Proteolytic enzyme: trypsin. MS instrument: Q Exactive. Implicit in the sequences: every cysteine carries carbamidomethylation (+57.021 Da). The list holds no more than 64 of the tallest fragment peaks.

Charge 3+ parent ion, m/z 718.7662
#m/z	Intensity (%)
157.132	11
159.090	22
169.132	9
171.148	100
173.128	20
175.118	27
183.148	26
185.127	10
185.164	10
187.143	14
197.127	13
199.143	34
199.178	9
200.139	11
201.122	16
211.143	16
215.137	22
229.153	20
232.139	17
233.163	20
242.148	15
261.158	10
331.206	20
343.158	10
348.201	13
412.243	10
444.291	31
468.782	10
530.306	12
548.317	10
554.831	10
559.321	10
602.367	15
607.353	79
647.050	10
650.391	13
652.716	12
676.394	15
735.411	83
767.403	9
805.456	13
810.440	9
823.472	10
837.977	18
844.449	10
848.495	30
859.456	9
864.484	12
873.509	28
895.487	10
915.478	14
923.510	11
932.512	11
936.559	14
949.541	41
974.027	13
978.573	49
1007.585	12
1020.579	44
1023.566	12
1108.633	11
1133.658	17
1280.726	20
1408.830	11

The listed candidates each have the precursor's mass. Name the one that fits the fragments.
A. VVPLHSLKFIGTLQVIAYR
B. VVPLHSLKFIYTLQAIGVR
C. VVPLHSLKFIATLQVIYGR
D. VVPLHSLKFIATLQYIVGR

Choice D (VVPLHSLKFIATLQYIVGR). Matching the b and y ions to the spectrum gives 8 for A, 10 for B, 13 for C and 15 for D.

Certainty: secure
Fragment annotation:
internal IA-CO 157.132
internal VP-CO 169.132
a2 171.148
internal SL-CO 173.128
y1 175.118
internal PL-CO 183.148
internal IA 185.127
internal TL-CO 187.143
internal VP 197.127
b2 199.143
internal SL 201.122
internal PL 211.143
internal TL 215.137
y2 232.139
internal FI-CO 233.163
internal LQ 242.148
internal FI 261.158
y3 331.206
internal PLH 348.201
y4 444.291
internal PLHSL 548.317
y5 607.353
y17^3 652.716
y6 735.411
y7 848.495
y15^2 873.509
y8-NH3 932.512
y8 949.541
y17^2 978.573
y9 1020.579
y10 1133.658
y11 1280.726
y12 1408.830